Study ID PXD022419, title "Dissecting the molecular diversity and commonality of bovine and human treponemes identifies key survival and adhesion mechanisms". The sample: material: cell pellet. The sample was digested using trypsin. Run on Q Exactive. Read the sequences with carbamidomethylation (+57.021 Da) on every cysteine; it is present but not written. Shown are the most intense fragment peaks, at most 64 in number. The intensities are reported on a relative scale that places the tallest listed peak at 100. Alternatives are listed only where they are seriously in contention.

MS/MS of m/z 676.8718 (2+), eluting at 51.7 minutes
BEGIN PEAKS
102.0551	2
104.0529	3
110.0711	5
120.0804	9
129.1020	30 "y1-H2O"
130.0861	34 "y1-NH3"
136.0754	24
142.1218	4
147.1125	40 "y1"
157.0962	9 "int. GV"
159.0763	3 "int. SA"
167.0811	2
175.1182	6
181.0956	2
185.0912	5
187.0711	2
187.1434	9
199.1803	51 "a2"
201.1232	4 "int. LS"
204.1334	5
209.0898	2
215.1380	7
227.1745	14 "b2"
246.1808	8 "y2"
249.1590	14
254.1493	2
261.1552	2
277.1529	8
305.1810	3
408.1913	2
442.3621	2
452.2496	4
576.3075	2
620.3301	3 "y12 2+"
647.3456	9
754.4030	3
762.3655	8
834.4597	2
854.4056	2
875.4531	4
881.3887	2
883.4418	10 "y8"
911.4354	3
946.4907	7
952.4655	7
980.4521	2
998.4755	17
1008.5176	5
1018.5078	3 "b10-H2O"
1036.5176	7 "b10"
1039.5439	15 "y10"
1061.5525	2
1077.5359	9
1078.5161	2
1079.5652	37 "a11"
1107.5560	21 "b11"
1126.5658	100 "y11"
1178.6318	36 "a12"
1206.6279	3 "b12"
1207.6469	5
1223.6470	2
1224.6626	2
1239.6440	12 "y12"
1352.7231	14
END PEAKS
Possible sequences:
  LLSGVEQISSAVK with a sodium ion in place of a proton (+21.982 Da); the site is not settled: 90%
Protein match: Chaperonin GroEL (groEL, A0AA87TFM2) | Location: 15-27 | Neutral mass: 1351.729 Da